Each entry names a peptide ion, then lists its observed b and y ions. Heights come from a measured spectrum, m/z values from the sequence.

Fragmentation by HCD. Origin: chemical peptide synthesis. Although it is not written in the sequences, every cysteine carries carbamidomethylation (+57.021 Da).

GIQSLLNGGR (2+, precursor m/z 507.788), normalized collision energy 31
171.113 208 <b(2)> / 175.119 40 <y(1)> / 232.140 20 <y(2)> / 258.648 15 <y(5)++> / 289.162 174 <y(3)> /
299.171 133 <b(3)> / 315.190 9 <y(6)++> / 403.205 455 <y(4)> / 422.735 21 <y(8)++> / 516.289 775 <y(5)> /
629.373 303 <y(6)> / 716.405 1000 <y(7)> / 844.464 474 <y(8)>

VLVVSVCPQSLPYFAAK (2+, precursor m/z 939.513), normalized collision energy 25
147.113 32 <y(1)> / 213.160 349 <b(2)> / 218.150 64 <y(2)> / 289.187 117 <y(3)> / 312.228 614 <b(3)> /
411.297 201 <b(4)> / 436.255 64 <y(4)> / 498.329 193 <b(5)> / 512.777 4 <y(9)++> / 561.303 54 <y(10)++> /
597.397 107 <b(6)> / 599.319 13 <y(5)> / 641.318 155 <y(11)++> / 690.853 17 <y(12)++> / 696.372 560 <y(6)> /
734.369 30 <y(13)++> / 757.428 105 <b(7)> / 783.903 108 <y(14)++> / 809.456 68 <y(7)> / 833.437 53 <y(15)++> /
896.488 74 <y(8)> / 982.539 11 <b(9)> / 1024.546 38 <y(9)> / 1069.571 16 <b(10)> / 1121.599 1000 <y(10)> /
1182.655 32 <b(11)> / 1281.630 798 <y(11)> / 1380.698 190 <y(12)> / 1442.771 4 <b(13)> / 1467.730 396 <y(13)> /
1566.798 95 <y(14)> / 1665.867 24 <y(15)>

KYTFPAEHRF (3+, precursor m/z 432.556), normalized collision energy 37
166.086 126 <y(1)> / 230.127 121 <y(3)++> / 292.166 111 <b(2)> / 294.648 8 <y(4)++> / 322.187 264 <y(2)> /
330.167 46 <y(5)++> / 378.693 553 <y(6)++> / 393.213 97 <b(3)> / 419.211 6 <b(7)++> / 452.227 93 <y(7)++> /
459.246 1000 <y(3)> / 540.282 408 <b(4)> / 588.289 603 <y(4)> / 659.326 753 <y(5)> / 708.372 14 <b(6)> /
756.379 956 <y(6)> / 903.447 122 <y(7)> / 1004.495 44 <y(8)>

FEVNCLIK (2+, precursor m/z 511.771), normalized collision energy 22
147.113 116 <y(1)> / 260.197 46 <y(2)> / 277.118 753 <b(2)> / 324.181 1 <y(5)++> / 373.281 16 <y(3)> /
373.715 28 <y(6)++> / 376.187 71 <b(3)> / 438.236 13 <y(7)++> / 490.230 14 <b(4)> / 533.312 39 <y(4)> /
647.354 264 <y(5)> / 650.260 5 <b(5)> / 746.423 1000 <y(6)> / 763.344 22 <b(6)> / 875.466 158 <y(7)>

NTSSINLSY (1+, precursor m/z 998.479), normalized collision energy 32
182.081 31 <y(1)> / 216.098 1000 <b(2)> / 269.113 106 <y(2)> / 303.130 87 <b(3)> / 382.197 19 <y(3)> /
390.162 164 <b(4)> / 503.246 74 <b(5)> / 617.289 90 <b(6)> / 730.373 142 <b(7)> / 817.405 16 <b(8)>

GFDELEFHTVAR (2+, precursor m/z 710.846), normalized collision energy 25
175.119 69 <y(1)> / 205.097 138 <b(2)> / 246.156 192 <y(2)> / 320.124 300 <b(3)> / 345.224 160 <y(3)> /
430.225 50 <y(7)++> / 446.272 478 <y(4)> / 449.167 296 <b(4)> / 486.767 227 <y(8)++> / 551.288 402 <y(9)++> /
562.251 201 <b(5)> / 583.331 626 <y(5)> / 608.801 666 <y(10)++> / 682.336 235 <y(11)++> / 691.293 132 <b(6)> /
730.399 818 <y(6)> / 838.362 159 <b(7)> / 859.442 1000 <y(7)> / 972.526 522 <y(8)> / 975.421 187 <b(8)> /
1076.468 86 <b(9)> / 1101.569 155 <y(9)> / 1216.596 235 <y(10)> / 1246.574 57 <b(11)>

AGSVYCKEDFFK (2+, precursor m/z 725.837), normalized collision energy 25
129.066 55 <b(2)> / 147.113 609 <y(1)> / 216.098 363 <b(3)> / 294.181 517 <y(2)> / 315.166 279 <b(4)> /
441.250 615 <y(3)> / 478.230 102 <b(5)> / 487.226 70 <y(7)++> / 505.716 41 <b(9)++> / 556.277 226 <y(4)> /
568.758 564 <y(8)++> / 579.250 46 <b(10)++> / 618.292 465 <y(9)++> / 638.260 78 <b(6)> / 661.808 683 <y(10)++> /
685.319 245 <y(5)> / 690.319 516 <y(11)++> / 766.355 64 <b(7)> / 813.414 293 <y(6)> / 895.398 114 <b(8)> /
973.445 624 <y(7)> / 1010.425 423 <b(9)> / 1136.508 1000 <y(8)> / 1157.493 299 <b(10)> / 1235.577 76 <y(9)> /
1304.562 251 <b(11)> / 1322.609 61 <y(10)> / 1379.630 14 <y(11)>

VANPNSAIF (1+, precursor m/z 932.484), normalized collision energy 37
166.086 121 <y(1)> / 171.113 777 <b(2)> / 279.170 349 <y(2)> / 285.156 1000 <b(3)> / 382.208 222 <b(4)> /
583.283 189 <b(6)> / 648.335 185 <y(6)> / 654.321 152 <b(7)>

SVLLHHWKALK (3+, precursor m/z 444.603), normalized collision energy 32
147.113 971 <y(1)> / 187.108 540 <b(2)> / 260.197 221 <y(2)> / 331.234 198 <y(3)> / 459.329 146 <y(4)> /
460.267 880 <y(7)++> / 516.809 458 <y(8)++> / 573.351 1000 <y(9)++> / 645.408 254 <y(5)> / 782.467 524 <y(6)> /
919.526 122 <y(7)>

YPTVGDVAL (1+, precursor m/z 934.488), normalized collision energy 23
261.123 61 <b(2)> / 302.207 8 <y(3)> / 362.171 83 <b(3)> / 461.239 221 <b(4)> / 474.256 20 <y(5)> /
518.261 79 <b(5)> / 573.324 188 <y(6)> / 633.288 417 <b(6)> / 674.372 72 <y(7)> / 732.356 1000 <b(7)> /
771.425 157 <y(8)> / 803.393 766 <b(8)>